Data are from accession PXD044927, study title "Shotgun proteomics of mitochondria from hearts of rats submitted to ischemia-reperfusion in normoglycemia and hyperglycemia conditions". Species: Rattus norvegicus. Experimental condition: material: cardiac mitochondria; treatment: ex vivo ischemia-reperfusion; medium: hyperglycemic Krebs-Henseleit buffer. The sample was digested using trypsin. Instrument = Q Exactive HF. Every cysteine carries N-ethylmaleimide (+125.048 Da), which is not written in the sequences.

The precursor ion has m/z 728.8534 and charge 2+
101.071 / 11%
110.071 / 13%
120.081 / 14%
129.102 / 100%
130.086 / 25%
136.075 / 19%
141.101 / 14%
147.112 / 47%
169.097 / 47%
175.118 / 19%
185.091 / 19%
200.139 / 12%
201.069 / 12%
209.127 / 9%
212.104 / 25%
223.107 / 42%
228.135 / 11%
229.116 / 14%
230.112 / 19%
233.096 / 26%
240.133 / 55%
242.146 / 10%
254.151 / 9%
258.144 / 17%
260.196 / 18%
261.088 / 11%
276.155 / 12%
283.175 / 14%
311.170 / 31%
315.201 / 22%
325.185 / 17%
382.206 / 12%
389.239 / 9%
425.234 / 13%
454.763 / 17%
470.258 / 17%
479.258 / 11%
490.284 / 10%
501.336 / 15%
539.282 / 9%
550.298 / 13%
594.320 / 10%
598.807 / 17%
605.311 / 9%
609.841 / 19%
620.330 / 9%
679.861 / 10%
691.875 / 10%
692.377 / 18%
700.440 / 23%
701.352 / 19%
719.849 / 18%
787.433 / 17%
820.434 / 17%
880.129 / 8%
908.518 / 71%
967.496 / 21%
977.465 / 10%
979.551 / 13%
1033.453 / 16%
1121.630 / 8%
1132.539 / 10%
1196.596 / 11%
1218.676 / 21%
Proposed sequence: EMTQFSKDTLEK (confidence 99%)
Mods: none
Chemical formula: C62H101N15O23S
Theoretical neutral mass: 1455.6915 Da
From protein: [histone H3]-lysine(4) N-trimethyltransferase (Smyd1, A6IA68)
Position in protein: 304-315
Neutral mass: 1455.692 Da
Fragment matches:
ion	m/z
y1 +K	147.112
y2 +E	276.155
y3 +L	389.239
y4 +T	490.284
y5 +D	605.311
y7 +SK	820.434
y8 +F	967.496
y10 +TQ	1196.596
y10^2	598.807
b2 +EM	261.088
y1-18	129.102
y1-17	130.086
y2-18	258.144
y9-18^2	539.282
a2	233.096
precursor-18^2	719.849
Q immonium	101.071
F immonium	120.081